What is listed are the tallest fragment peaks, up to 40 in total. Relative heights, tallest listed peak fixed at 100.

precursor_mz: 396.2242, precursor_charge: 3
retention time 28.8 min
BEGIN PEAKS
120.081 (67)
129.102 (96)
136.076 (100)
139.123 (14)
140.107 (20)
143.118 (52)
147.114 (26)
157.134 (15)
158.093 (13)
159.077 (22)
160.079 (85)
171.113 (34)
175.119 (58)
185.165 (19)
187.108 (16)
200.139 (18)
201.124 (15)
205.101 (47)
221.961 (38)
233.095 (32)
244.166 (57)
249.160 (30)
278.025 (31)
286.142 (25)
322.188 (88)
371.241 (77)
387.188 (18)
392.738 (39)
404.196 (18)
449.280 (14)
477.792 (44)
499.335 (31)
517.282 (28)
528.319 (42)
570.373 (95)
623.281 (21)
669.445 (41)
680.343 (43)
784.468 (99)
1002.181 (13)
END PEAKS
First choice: MTGIDVAKPVR
ID confidence: secure, 99%
Cleavages seen: 9 of 10 | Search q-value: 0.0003 | Measured neutral mass: 1185.651 Da | Order not fixed by the main ion series: P9-V10
Fragment annotation: 175.12 = y1; 371.24 = y3; 499.34 = y4; 570.37 = y5; 669.45 = y6; 784.47 = y7; 392.74 = y7^2; 449.28 = y8^2; 477.79 = y9^2; 528.32 = y10^2; 233.10 = b2; 158.09 = y1-NH3; 205.10 = a2; 286.14 = int GID; 387.19 = int TGID

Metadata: The proteins underwent trypsin digestion. Acquisition instrument: Q Exactive HF.